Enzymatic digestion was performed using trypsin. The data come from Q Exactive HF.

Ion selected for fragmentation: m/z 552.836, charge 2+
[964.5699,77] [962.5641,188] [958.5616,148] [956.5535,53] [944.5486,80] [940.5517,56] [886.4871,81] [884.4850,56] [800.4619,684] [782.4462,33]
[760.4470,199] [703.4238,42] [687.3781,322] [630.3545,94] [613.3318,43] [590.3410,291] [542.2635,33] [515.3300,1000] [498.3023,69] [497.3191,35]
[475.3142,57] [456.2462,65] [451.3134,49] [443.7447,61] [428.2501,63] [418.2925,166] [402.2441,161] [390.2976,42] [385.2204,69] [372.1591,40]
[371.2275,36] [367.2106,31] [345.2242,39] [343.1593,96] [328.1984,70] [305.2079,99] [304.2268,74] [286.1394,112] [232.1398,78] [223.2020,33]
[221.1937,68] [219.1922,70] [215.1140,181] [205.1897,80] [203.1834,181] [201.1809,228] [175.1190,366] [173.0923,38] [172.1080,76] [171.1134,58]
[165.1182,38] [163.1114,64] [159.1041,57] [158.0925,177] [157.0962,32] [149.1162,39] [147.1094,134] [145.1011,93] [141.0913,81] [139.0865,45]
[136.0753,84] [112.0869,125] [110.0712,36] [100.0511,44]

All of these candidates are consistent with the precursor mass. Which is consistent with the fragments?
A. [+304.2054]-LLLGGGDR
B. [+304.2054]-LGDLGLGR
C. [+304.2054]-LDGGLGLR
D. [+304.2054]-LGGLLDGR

[+304.2054]-LGDLGLGR, option B.

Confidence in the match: almost certain, 99%
Fragment annotation:
y5 515.33
y1 175.12
y7 687.38
b3 590.34
b5 760.45
y2-17 215.11
y1-17 158.09
b1 418.29
y4 402.24
imm(R-17) 112.09
GDL internal 286.14
GDLG internal 343.16
y6 630.35
y2 232.14
y3-17 328.20
y4-17 385.22
y5-17 498.30
LG internal 171.11
b2 475.31
y6-17 613.33
a1 390.30
b4 703.42
y3 345.22